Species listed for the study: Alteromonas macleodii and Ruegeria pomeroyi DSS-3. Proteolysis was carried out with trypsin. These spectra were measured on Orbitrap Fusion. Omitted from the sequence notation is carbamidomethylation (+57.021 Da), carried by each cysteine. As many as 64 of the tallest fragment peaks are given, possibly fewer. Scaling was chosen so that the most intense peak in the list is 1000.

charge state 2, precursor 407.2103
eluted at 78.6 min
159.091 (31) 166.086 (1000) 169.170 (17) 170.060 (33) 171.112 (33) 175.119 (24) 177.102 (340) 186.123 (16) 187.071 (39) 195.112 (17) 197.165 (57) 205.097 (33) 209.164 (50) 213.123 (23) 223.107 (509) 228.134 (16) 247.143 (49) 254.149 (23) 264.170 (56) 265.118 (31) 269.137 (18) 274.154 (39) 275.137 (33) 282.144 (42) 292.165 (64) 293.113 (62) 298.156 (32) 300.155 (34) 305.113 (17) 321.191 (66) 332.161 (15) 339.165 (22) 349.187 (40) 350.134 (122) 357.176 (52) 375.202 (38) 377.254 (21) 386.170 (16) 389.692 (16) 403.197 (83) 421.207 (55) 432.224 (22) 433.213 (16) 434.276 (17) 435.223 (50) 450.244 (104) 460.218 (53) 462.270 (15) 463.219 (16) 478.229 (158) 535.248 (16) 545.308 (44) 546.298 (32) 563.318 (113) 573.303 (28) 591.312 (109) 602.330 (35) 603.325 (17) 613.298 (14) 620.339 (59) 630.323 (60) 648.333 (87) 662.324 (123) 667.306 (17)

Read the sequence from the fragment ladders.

Precursor m/z 407.2103 at 2+ works out to 812.406 Da neutral mass.

Beginning at a proton (1.007), read the b ions from the N-terminus:
b2 292.165: +291.158 = a gap that could be K + Y
b3 421.207: +129.042 = E
b4 478.229: +57.022 = G
b5 591.312: +113.083 = L/I
b6 648.333: +57.021 = G
Whole peptide (MH+, less water) minus the last b ion: 147.07 = F

Partial sequence: (291.158 Da)EGLGF. L is written for L/I.

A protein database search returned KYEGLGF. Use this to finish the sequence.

291.158 = KY (calculated 291.158)
The peptide's calculated mass is 812.407 Da.

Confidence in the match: confident, 99%
Annotation:
ion	m/z
y1	166.086
y2	223.107
b2	292.165
b3	421.207
b4	478.229
b5	591.312
b6	648.333
y2-H2O	205.097
y4-H2O	375.202
y6-H2O	667.306
b2-H2O	274.154
b2-NH3	275.137
b3-H2O	403.197
b4-H2O	460.218
b5-H2O	573.303
b6-H2O	630.323
a2	264.170
a5	563.318
a6	620.339
int. GL	171.112
int. EG	187.071
int. GLG	228.134
int. YE-CO	265.118
int. EGL-H2O	282.144
int. YE	293.113
int. EGL	300.155
int. YEG	350.134
int. EGLG	357.176
int. YEGL	463.219